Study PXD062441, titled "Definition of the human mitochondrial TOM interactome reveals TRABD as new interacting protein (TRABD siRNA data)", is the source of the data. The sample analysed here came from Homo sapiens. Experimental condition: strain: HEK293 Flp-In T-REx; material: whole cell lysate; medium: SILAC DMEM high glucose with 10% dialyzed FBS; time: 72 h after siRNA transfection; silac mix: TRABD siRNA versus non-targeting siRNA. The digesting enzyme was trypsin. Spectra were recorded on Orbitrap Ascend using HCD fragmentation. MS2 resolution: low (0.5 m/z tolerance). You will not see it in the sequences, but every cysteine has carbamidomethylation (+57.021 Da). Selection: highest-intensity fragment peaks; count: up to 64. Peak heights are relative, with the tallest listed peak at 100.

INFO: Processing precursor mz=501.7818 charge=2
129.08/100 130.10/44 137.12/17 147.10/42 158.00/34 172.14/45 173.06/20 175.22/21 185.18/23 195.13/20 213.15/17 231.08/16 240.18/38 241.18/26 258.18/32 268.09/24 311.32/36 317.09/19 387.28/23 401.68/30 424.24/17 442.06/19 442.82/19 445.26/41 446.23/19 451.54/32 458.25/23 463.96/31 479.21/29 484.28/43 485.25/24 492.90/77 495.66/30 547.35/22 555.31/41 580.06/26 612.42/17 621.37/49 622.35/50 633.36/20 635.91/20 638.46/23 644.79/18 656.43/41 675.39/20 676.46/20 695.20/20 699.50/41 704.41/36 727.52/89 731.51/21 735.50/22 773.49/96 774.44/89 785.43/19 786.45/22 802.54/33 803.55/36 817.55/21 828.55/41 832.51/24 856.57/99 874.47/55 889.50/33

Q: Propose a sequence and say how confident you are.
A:
1. QAKKEAAEK [0.98]

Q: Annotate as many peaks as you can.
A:
- y1, 147.10
- y5, 547.35
- y6, 675.39
- y7, 803.55
- y8, 874.47
- b6, 656.43
- b7, 727.52
- b8, 856.57
- b6-18, 638.46
- a2, 172.14
- prec-18^2+, 492.90